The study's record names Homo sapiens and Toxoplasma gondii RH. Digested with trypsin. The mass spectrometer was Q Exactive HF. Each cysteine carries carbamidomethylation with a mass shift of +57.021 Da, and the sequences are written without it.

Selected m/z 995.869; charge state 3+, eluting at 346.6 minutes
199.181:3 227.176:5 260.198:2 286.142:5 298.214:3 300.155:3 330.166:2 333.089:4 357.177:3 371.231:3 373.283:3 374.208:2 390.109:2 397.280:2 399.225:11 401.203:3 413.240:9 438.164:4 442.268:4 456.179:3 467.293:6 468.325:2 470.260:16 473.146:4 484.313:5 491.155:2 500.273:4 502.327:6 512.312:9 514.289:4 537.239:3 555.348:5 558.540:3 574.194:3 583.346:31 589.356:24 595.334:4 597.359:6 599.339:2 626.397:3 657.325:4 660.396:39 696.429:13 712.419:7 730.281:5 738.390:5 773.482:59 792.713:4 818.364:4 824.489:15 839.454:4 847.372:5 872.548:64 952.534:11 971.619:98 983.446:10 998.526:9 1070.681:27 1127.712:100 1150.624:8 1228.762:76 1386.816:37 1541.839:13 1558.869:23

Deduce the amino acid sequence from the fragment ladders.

In neutral form, the 3+ precursor at m/z 995.869 has a mass of 2984.585 Da.

From a start of water plus a proton (19.018), the y ions read from the C-terminal end:
y2 260.198: +241.180 = a gap that could be K + L/I
y3 373.283: +113.085 = L/I
y4 502.327: +129.044 = E
y5 589.356: +87.029 = S
y6 660.396: +71.040 = A
y7 773.482: +113.086 = L/I
y8 872.548: +99.066 = V
y9 971.619: +99.071 = V
y10 1070.681: +99.062 = V
y11 1127.712: +57.031 = G
y12 1228.762: +101.050 = T
y14 1386.816: +158.054 = a gap that could be A + S, or G + T
y16 1558.869: +172.053 = a gap that could be D + G
Mass difference, last y ion to MH+: 1426.72 = a gap of unknown composition

b ladder, read from the N-terminal end, beginning with a proton (1.007):
b2 227.176: +226.169 = perhaps L/I + L/I
b3 298.214: +71.038 = A
b4 413.240: +115.026 = D
b5 512.312: +99.072 = V
b6 583.346: +71.034 = A
b7 696.429: +113.083 = L/I
b8 824.489: +128.060 = Q
b9 952.534: +128.045 = Q

Joining the ladders at b 952.534 and y 1558.869: 475.20 = a gap of unknown composition

These singly charged ions give only part of the sequence: <226.169>ADVALQQ<475.20><172.053><158.054>TGVVVLASEL<241.180>. Any L could be I.

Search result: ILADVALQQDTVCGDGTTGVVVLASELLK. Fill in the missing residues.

IL accounts for the 226.169 gap (calc. 226.168).
DTVC(cam) accounts for the 475.20 gap (calc. 475.174).
GD accounts for the 172.053 gap (calc. 172.048).
GT accounts for the 158.054 gap (calc. 158.069).
LK accounts for the 241.180 gap (calc. 241.179).
The peptide's calculated mass is 2984.574 Da.

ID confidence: confident, 99%
Labelled peaks: 260.198: y(2), 373.283: y(3), 502.327: y(4), 589.356: y(5), 660.396: y(6), 773.482: y(7), 872.548: y(8), 971.619: y(9), 1070.681: y(10), 1127.712: y(11), 1228.762: y(12), 1386.816: y(14), 1558.869: y(16), 227.176: b(2), 298.214: b(3), 413.240: b(4), 512.312: b(5), 583.346: b(6), 696.429: b(7), 824.489: b(8), 952.534: b(9), 484.313: y(4)-H2O, 555.348: y(11)-H2O^2+, 1541.839: y(16)-NH3, 1150.624: b(11)-H2O, 199.181: a(2), 286.142: int(ADV), 300.155: int(LAD), 330.166: int(SEL), 333.089: int(CGD), 357.177: int(ADVA), 371.231: int(VLAS), 390.109: int(CGDG), 399.225: int(LADV), 401.203: int(LASE)